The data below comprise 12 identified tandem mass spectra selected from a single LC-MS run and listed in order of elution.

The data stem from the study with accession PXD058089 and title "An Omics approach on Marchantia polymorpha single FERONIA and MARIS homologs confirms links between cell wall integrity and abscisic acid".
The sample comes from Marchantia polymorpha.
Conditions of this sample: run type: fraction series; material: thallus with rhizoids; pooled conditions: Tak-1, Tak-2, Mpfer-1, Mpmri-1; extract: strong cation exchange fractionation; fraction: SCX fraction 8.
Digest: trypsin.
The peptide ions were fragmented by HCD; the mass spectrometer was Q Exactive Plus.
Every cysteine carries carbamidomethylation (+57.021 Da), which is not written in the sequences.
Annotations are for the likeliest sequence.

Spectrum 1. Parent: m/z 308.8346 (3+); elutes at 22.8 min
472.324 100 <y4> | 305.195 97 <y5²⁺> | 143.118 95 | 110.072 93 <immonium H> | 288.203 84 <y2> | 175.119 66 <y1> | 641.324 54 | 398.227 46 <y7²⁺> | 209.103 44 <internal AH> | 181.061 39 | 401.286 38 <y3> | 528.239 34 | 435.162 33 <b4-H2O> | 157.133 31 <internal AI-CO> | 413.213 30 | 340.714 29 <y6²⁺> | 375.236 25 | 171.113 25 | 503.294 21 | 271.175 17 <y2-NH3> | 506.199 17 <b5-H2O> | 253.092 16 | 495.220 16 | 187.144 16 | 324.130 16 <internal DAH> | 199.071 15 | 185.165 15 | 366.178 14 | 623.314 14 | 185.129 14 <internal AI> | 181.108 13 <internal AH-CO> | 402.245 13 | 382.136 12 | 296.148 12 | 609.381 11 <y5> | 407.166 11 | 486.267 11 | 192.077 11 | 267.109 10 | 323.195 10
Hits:
1. EDAHAIIR	0.99
Theoretical neutral mass: 923.4825 Da
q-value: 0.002

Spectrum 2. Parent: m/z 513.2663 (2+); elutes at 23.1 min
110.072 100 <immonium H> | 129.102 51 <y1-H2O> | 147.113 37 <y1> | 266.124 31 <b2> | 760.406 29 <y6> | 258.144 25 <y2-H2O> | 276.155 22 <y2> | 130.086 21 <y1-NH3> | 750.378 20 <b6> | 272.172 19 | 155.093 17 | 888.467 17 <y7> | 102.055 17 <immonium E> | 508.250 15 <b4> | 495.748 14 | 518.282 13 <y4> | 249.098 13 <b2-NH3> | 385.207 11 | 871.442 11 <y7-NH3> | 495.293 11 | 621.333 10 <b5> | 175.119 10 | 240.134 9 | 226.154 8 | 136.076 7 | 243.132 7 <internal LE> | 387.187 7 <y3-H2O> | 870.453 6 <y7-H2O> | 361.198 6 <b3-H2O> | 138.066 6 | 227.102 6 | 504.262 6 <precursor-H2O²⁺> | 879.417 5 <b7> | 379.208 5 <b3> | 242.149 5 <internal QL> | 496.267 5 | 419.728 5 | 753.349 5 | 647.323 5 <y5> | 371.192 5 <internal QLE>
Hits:
1. HQLELEEK	0.99
Theoretical neutral mass: 1024.5189 Da
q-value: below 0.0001
Source protein: Uncharacterized protein (AXG93_1964s1030, A0A176VWB5)
Position in protein: 57-64

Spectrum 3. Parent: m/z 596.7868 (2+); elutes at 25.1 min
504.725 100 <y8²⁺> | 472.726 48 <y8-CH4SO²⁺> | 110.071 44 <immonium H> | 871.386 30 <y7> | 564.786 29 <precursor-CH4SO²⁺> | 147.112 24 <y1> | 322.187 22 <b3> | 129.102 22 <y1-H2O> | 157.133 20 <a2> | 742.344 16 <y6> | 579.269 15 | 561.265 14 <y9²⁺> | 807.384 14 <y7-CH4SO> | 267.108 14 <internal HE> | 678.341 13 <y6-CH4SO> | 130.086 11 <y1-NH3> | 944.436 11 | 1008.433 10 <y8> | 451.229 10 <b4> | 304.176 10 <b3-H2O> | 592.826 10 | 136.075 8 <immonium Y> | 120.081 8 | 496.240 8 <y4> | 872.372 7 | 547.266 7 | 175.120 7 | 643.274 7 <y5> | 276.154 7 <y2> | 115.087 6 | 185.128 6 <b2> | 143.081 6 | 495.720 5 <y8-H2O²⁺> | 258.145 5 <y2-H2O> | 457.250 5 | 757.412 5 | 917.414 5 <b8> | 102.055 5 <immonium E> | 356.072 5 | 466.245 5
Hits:
1. ALHEVM[Oxidation]GYEK	0.99
Theoretical neutral mass: 1191.5594 Da
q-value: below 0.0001

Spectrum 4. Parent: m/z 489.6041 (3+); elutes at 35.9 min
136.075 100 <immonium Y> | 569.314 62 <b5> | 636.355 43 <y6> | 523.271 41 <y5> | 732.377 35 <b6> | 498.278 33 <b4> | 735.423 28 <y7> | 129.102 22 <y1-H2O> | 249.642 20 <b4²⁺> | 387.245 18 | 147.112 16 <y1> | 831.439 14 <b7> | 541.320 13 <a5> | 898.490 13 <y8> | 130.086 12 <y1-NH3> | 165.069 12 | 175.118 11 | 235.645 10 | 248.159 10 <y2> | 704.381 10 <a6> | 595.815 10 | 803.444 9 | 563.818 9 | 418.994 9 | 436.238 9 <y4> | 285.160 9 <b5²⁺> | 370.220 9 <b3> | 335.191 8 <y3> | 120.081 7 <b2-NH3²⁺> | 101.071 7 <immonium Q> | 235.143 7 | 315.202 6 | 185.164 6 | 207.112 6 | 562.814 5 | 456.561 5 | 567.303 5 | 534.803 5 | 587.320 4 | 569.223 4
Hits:
1. RVNQAYVISTSTK	0.99
Theoretical neutral mass: 1465.7889 Da
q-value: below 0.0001
Source protein: Large ribosomal subunit protein uL6 N-terminal domain-containing protein (AXG93_4421s1160, A0A176WI35)
Position in protein: 133-145

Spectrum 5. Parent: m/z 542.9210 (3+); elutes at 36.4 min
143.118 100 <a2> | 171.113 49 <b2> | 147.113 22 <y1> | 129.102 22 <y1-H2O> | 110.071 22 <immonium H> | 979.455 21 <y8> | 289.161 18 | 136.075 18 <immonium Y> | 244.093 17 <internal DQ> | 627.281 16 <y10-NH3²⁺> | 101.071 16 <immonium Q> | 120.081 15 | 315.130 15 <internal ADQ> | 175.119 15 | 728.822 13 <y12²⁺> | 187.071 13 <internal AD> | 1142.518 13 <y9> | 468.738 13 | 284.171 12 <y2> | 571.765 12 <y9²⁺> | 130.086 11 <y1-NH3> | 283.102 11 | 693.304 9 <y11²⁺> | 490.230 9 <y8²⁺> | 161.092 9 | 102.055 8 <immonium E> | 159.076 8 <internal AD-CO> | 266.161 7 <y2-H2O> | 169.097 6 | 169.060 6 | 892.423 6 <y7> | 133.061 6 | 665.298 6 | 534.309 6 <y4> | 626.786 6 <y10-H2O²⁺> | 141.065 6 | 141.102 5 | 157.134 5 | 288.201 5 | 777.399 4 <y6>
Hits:
1. GLADQYSDNEHLHK	0.99
Theoretical neutral mass: 1625.7434 Da
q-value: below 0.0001

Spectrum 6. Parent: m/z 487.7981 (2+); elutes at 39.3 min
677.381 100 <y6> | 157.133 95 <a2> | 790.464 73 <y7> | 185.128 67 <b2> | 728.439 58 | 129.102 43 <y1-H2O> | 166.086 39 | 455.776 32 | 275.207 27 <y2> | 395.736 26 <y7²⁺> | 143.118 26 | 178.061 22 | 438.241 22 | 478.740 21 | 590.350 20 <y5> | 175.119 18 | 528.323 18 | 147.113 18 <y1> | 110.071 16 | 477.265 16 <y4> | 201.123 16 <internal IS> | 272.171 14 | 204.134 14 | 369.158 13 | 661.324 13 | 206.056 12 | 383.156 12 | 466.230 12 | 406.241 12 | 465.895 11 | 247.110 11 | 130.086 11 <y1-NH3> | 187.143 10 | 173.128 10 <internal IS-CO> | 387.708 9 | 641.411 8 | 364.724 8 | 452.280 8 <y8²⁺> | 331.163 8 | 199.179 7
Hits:
1. ALISLSDKK	0.99
Theoretical neutral mass: 973.5808 Da
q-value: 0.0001

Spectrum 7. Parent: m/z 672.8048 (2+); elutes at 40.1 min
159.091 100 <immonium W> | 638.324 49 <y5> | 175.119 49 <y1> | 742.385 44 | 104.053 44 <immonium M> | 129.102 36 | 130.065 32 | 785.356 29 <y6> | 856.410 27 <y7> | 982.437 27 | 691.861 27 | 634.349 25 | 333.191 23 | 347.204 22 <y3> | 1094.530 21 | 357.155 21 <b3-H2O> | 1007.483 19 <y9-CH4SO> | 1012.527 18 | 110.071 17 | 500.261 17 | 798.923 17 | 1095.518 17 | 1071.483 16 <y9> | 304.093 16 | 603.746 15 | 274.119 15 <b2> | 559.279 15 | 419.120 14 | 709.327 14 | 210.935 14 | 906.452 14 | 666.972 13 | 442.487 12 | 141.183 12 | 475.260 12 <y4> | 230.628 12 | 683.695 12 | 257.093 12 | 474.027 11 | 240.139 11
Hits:
1. WSTNAM[Oxidation]YQATR	0.99
Theoretical neutral mass: 1343.5928 Da
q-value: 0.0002

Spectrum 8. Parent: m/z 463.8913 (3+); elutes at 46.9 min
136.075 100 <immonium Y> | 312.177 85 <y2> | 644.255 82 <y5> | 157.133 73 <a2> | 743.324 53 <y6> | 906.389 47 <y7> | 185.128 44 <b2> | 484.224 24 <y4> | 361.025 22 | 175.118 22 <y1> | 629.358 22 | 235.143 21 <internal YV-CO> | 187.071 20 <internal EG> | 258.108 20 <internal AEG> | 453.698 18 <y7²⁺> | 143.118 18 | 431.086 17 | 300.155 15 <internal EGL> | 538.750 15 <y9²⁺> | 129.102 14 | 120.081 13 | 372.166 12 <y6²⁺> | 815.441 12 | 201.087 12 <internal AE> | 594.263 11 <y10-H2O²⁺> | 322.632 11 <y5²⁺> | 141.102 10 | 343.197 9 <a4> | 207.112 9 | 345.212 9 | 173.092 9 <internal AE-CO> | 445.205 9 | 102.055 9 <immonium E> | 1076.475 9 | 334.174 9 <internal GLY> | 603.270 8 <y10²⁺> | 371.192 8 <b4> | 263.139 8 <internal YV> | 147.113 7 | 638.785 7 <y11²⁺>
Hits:
1. LAEGLYVCGDHR	0.99
Theoretical neutral mass: 1388.6507 Da
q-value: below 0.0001

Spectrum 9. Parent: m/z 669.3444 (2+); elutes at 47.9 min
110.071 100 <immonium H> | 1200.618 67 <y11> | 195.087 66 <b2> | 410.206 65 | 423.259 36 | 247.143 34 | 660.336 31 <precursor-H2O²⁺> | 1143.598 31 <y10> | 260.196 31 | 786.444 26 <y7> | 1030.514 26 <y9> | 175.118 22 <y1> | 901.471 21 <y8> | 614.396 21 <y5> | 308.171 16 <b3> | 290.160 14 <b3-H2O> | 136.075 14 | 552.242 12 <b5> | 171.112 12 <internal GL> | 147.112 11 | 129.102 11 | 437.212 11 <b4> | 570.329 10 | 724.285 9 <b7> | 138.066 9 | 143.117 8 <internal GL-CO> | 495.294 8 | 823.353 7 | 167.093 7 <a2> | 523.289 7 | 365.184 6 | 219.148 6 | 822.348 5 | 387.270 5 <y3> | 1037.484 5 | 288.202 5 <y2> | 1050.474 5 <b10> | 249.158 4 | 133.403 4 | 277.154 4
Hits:
1. HGLEDGDQVVLR	0.99
Theoretical neutral mass: 1336.6735 Da
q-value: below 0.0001
Source protein: Ubiquitin-activating enzyme E1 C-terminal domain-containing protein (AXG93_2036s1040, A0A176VYH8)
Position in protein: 209-220

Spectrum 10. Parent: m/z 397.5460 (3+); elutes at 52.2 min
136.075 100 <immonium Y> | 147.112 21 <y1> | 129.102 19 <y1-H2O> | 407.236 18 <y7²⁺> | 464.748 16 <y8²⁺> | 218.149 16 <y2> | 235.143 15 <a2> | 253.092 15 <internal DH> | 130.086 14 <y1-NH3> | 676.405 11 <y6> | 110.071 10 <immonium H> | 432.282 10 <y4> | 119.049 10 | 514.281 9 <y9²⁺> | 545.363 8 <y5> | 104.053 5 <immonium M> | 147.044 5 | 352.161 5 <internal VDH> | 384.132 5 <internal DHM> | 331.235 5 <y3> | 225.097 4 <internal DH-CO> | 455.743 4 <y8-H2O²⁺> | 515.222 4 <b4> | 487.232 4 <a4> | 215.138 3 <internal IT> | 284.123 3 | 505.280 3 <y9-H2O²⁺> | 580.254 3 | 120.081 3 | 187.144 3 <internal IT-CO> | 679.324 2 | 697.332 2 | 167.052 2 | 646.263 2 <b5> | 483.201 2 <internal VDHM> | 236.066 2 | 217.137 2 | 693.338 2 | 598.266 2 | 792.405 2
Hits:
1. YVDHMITLAK	0.99
Theoretical neutral mass: 1189.6165 Da
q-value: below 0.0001
Source protein: Large ribosomal subunit protein bL17c (AXG93_424s1000, A0A176WBI7)
Position in protein: 200-209

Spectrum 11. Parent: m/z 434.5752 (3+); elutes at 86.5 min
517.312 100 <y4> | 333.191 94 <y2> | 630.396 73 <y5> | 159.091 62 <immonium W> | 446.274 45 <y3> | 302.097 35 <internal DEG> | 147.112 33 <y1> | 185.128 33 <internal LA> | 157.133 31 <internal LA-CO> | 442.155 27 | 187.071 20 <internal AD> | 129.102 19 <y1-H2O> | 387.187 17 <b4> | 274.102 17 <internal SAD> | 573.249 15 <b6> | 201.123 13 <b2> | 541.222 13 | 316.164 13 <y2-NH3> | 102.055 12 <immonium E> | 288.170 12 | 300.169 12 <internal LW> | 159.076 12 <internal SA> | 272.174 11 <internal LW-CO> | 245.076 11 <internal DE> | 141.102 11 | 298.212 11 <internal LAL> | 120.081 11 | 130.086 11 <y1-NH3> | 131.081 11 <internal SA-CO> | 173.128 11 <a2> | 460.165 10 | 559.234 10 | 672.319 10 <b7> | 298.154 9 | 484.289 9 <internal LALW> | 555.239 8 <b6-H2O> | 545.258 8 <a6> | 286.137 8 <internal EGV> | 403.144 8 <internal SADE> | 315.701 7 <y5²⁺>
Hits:
1. ISADEGVLALWK	0.99
Theoretical neutral mass: 1300.7027 Da
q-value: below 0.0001
Source protein: Uncharacterized protein (AXG93_1615s1000, A0A176VUL2)
Position in protein: 162-173

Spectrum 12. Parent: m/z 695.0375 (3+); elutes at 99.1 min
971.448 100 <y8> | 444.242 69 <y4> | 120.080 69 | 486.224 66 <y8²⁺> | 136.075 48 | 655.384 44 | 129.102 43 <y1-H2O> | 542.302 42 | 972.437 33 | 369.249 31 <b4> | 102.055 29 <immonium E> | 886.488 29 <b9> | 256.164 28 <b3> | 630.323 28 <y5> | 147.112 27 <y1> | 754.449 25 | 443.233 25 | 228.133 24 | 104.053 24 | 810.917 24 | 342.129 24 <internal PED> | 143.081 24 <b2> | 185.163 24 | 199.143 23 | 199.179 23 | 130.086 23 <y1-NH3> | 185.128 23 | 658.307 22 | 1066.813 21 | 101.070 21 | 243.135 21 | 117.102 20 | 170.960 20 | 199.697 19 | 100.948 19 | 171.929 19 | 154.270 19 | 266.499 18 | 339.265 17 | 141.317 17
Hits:
1. AALLSTIESLLPEDWPAEK	0.90
Theoretical neutral mass: 2082.0885 Da
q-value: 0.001